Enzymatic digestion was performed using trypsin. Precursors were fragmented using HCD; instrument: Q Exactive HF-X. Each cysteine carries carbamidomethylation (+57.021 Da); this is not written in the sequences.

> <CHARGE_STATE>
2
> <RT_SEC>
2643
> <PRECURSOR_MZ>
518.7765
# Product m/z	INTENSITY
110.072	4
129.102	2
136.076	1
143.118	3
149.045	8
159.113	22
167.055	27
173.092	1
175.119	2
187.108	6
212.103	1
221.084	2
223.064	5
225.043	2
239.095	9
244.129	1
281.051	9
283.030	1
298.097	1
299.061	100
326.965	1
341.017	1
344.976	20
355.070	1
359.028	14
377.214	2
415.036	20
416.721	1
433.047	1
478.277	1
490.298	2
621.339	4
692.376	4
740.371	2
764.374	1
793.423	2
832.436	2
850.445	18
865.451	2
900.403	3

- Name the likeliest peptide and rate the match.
  SVGTAMLTTR (prob. 99%)

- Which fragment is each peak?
  175.119 y1, 377.214 y3, 490.298 y4, 621.339 y5, 692.376 y6, 793.423 y7, 850.445 y8, 187.108 b2, 244.129 b3, 832.436 y8-H2O, 416.721 y8-H2O++, 159.113 a2

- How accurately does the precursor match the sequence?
  We calculate m/z 518.7764, so the error is +0.2 ppm.

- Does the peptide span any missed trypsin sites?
  None present.

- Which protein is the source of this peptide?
  Pyridoxamine 5'-phosphate oxidase-like, FMN-binding domain (A0A0F7SP22), residues 31 to 40.